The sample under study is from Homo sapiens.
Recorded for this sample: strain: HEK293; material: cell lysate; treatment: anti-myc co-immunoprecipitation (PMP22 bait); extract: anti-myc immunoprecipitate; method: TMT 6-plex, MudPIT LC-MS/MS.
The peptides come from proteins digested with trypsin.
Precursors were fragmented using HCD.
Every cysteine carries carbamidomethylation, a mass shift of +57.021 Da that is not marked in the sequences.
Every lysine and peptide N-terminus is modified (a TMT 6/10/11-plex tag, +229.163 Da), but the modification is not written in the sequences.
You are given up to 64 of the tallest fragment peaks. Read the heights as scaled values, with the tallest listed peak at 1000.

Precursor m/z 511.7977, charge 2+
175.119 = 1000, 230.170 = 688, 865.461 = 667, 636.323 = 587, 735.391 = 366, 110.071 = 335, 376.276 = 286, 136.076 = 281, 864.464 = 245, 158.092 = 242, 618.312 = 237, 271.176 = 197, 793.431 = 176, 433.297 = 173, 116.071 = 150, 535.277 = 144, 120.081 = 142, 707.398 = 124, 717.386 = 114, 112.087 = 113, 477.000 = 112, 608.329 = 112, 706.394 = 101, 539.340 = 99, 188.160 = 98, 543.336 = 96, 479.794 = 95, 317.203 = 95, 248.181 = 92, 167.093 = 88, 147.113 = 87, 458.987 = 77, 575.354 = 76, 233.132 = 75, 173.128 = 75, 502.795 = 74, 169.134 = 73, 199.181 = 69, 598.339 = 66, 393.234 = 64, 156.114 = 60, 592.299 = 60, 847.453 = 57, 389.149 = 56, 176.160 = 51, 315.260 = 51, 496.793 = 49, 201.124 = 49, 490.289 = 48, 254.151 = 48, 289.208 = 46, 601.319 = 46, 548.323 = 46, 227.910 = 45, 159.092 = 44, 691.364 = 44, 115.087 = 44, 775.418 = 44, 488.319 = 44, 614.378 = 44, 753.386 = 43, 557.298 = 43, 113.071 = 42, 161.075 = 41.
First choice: SMSTVIR
Match confidence: confident, 99%
Error: +1.5 ppm; Precursor neutral mass: 1021.581 Da
Assigned peaks:
175.119 = 1000 (y(1)), 230.170 = 688 (whole tag), 865.461 = 667 (unknown), 636.323 = 587 (b(4)), 735.391 = 366 (b(5)), 110.071 = 335 (unknown), 376.276 = 286 (unknown), 136.076 = 281 (unknown), 864.464 = 245 (unknown), 158.092 = 242 (y(1)-NH3), 618.312 = 237 (b(4)-H2O), 271.176 = 197 (y(2)-NH3), 793.431 = 176 (unknown), 433.297 = 173 (unknown), 116.071 = 150 (unknown), 535.277 = 144 (b(3)), 120.081 = 142 (unknown), 707.398 = 124 (a(5)), 717.386 = 114 (b(5)-H2O), 112.087 = 113 (imm R-NH3), 477.000 = 112 (unknown), 608.329 = 112 (a(4)), 706.394 = 101 (y(6)), 539.340 = 99 (unknown), 188.160 = 98 (unknown), 543.336 = 96 (unknown), 479.794 = 95 (unknown), 317.203 = 95 (b(1)), 248.181 = 92 (unknown), 167.093 = 88 (unknown), 147.113 = 87 (unknown), 458.987 = 77 (unknown), 575.354 = 76 (y(5)), 233.132 = 75 (unknown), 173.128 = 75 (unknown), 502.795 = 74 (precursor-H2O²⁺), 169.134 = 73 (unknown), 199.181 = 69 (unknown), 598.339 = 66 (unknown), 393.234 = 64 (unknown), 156.114 = 60 (unknown), 592.299 = 60 (unknown), 847.453 = 57 (unknown), 389.149 = 56 (unknown), 176.160 = 51 (unknown), 315.260 = 51 (unknown), 496.793 = 49 (unknown), 201.124 = 49 (unknown), 490.289 = 48 (unknown), 254.151 = 48 (unknown), 289.208 = 46 (a(1)), 601.319 = 46 (unknown), 548.323 = 46 (unknown), 227.910 = 45 (unknown), 159.092 = 44 (unknown), 691.364 = 44 (unknown), 115.087 = 44 (unknown), 775.418 = 44 (unknown), 488.319 = 44 (y(4)), 614.378 = 44 (unknown), 753.386 = 43 (unknown), 557.298 = 43 (unknown), 113.071 = 42 (unknown), 161.075 = 41 (unknown).